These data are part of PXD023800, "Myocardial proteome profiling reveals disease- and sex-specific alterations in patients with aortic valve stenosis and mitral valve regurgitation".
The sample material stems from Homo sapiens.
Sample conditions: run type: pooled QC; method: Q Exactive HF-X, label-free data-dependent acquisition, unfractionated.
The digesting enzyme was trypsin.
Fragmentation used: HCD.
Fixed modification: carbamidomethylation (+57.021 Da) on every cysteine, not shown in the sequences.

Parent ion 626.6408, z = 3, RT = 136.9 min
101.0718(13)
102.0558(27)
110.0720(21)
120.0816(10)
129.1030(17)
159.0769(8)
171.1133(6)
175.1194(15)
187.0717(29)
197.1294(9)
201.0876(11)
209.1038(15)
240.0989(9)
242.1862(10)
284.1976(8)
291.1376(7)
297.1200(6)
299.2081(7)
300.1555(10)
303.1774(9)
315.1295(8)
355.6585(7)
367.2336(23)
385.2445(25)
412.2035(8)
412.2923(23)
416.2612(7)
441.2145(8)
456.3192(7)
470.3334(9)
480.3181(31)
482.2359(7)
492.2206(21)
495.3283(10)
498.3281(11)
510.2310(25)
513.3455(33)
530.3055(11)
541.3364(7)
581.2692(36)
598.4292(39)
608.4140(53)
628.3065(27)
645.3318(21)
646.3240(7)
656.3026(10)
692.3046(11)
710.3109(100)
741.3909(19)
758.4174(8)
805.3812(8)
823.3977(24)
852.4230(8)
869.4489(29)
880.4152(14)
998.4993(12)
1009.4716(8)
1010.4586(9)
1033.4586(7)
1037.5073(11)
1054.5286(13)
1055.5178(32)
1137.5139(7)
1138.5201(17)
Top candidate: HADSVAELGEQ(-17.03)IDNLQR
P(correct): 0.60
Alternative assignments: HADSVAELGEQIDN(-17.03)LQR (0.05)
Precursor neutral mass: 1876.901 Da
Explained peaks (first sequence): imm Q 101.0718; imm E 102.0558; imm H 110.0720; int(AD-CO) 159.0769; int(VA) 171.1133; y1 175.1194; int(AD) 187.0717; int(AE) 201.0876; b2 209.1038; b6^2+ 291.1376; int(VAE) 300.1555; y2 303.1774; b7^2+ 355.6585; b8^2+ 412.2035; y3 416.2612; a5 482.2359; b5-H2O 492.2206; b5 510.2310; y4 530.3055; b6 581.2692; y5-NH3 628.3065; y5 645.3318; b7-H2O 692.3046; b7 710.3109; y6-NH3 741.3909; y6 758.4174; b8-H2O 805.3812; b8 823.3977; y7-NH3 852.4230; y7 869.4489; b9 880.4152; y8 998.4993; y9-H2O 1037.5073; y9 1055.5178